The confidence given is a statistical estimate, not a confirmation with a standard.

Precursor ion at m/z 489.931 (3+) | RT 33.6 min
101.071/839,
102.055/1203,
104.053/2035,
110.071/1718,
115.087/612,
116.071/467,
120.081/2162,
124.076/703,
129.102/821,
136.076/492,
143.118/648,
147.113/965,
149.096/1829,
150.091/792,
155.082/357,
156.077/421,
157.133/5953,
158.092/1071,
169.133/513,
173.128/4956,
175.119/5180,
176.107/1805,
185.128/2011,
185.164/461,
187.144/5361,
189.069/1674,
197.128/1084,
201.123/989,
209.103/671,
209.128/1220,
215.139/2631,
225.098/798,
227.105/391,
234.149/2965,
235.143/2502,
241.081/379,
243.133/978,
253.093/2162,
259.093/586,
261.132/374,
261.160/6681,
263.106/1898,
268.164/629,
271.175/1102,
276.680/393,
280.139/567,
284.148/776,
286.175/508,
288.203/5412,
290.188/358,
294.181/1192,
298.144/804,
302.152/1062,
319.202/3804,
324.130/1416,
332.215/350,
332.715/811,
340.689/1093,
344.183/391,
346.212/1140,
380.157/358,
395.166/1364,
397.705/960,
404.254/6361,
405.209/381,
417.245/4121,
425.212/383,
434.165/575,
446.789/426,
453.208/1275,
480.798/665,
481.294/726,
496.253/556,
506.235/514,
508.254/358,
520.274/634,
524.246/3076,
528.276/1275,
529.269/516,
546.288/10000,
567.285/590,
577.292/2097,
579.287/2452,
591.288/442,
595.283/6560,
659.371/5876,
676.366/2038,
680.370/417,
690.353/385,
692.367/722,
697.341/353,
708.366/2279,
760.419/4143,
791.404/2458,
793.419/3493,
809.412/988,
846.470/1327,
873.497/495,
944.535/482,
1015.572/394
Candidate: TVDHAAITLEELR
Est. probability: 99%
Could also be: nothing close
Molecular formula: C63H106N18O22
Bond coverage: 10 of 12
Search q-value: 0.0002
Residues whose order the peaks leave open: T1-V2, D3-H4
Fragment matches:
| m/z | ion |
|---|---|
| 102.055 | E immonium |
| 110.071 | H immonium |
| 157.133 | AI-CO internal |
| 158.092 | y(1)-NH3 |
| 173.128 | a(2) |
| 175.119 | y(1) |
| 185.128 | AI internal |
| 187.144 | IT-CO internal |
| 197.128 | IT-H2O internal |
| 201.123 | b(2) |
| 209.103 | HA internal |
| 209.128 | y(3)^2+ |
| 215.139 | IT internal |
| 225.098 | DH-CO internal |
| 227.105 | b(4)^2+ |
| 241.081 | EE-H2O internal |
| 243.133 | LE internal |
| 253.093 | DH internal |
| 259.093 | EE internal |
| 268.164 | AIT-H2O internal |
| 271.175 | y(2)-NH3 |
| 280.139 | HAA internal |
| 286.175 | AIT internal |
| 288.203 | y(2) |
| 298.144 | b(6)^2+ |
| 324.130 | DHA internal |
| 344.183 | TLE internal |
| 395.166 | DHAA internal |
| 405.209 | b(8)^2+ |
| 417.245 | y(3) |
| 425.212 | a(4) |
| 453.208 | b(4) |
| 496.253 | a(5) |
| 506.235 | b(5)-H2O |
| 524.246 | b(5) |
| 528.276 | y(4)-H2O |
| 546.288 | y(4) |
| 567.285 | a(6) |
| 595.283 | b(6) |
| 659.371 | y(5) |
| 680.370 | a(7) |
| 690.353 | b(7)-H2O |
| 708.366 | b(7) |
| 760.419 | y(6) |
| 791.404 | b(8)-H2O |
| 809.412 | b(8) |
| 873.497 | y(7) |
| 944.535 | y(8) |
| 1015.572 | y(9) |

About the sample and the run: Protease used: trypsin. Instrument: Q Exactive HF; fragmentation: HCD.